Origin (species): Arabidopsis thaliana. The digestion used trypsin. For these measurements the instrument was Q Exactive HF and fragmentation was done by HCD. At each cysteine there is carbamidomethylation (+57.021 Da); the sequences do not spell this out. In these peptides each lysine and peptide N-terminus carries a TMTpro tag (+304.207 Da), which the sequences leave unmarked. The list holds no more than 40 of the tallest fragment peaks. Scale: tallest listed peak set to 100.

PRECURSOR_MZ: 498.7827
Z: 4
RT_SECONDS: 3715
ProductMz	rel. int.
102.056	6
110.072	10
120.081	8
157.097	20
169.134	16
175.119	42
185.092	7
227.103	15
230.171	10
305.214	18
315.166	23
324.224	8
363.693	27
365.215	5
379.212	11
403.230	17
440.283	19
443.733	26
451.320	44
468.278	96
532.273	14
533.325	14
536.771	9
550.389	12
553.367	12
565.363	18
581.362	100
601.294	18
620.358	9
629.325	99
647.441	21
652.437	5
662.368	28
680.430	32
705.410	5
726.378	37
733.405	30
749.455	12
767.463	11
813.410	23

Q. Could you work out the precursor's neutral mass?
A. The m/z less the proton mass (1.00728), all multiplied by 4, is 1991.102 Da.

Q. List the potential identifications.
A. EVSHEWELINK (confidence 99%)

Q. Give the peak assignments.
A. 451.320 -> y1 | 443.733 -> b5^2 | 305.214 -> tag ion | 565.363 -> y2 | 601.294 -> b7^2 | 533.325 -> b2 | 379.212 -> b4^2 | 110.072 -> imm. H | 620.358 -> b3 | 536.771 -> b6^2 | 102.056 -> imm. E
Another precursor seems to contribute: YLVSPPEIDR (3+), giving 175.119 -> y1 | 403.230 -> y3 | 532.273 -> y4 | 581.362 -> b2 | 629.325 -> y5 | 680.430 -> b3 | 726.378 -> y6 | 767.463 -> b4 | 813.410 -> y7